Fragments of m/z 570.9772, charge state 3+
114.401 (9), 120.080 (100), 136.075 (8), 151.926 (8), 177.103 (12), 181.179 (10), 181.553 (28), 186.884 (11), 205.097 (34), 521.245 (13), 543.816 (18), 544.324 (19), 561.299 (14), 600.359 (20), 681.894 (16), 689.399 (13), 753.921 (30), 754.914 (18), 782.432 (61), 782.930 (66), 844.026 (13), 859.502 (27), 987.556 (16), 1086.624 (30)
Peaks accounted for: 561.30 = y5, 689.40 = y6 +K, 859.50 = y8 +GL, 987.56 = y9 +Q, 1086.62 = y10 +V, 543.82 = y10²⁺, 600.36 = y11²⁺ +I, 681.89 = y12²⁺ +Y, 753.92 = y14²⁺ +GS, 782.43 = y15²⁺ +G, 205.10 = b2 +FG, 177.10 = a2, 120.08 = imm F, 136.08 = imm Y, 782.93 = y15²⁺ isotope
Putative IDs:
  FGGSYIVQGLKSIGER - secure, 99%
Mods: none | Elemental formula: C77H123N21O23 | Error: -0.2 ppm | Matched intensity: 78% | Species: Homo sapiens | Observed mass: 1709.910 Da | Stretches of unproven order: G3-S4, G9-L10, S12-R16

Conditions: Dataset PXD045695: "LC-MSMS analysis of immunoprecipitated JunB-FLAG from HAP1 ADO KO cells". The sample is from Homo sapiens. The study asks whether N-terminal cysteine proteins are acetylated by NatA or oxidised by the oxygen-sensing enzyme ADO. Here, FLAG-tagged JunB was immunoprecipitated from ADO knockout HAP1 cells treated with control siRNA or siRNA against NAA10 or NAA20, with two biological replicates each. The JunB N-terminal acetylation status was then determined by LC-MS/MS. Sample details: strain: HAP1; material: cells; genotype: ADO knockout, transfected with JUNB-FLAG plasmid; health: chronic myelogenous leukemia derived cell line; treatment: non-targeting control siRNA; dose: 25 nM siRNA; medium: IMDM; extract: JUNB-FLAG immunoprecipitation (Flag-Trap), Arg-C digest. Mass spectrometer Orbitrap Eclipse, fragmentation HCD.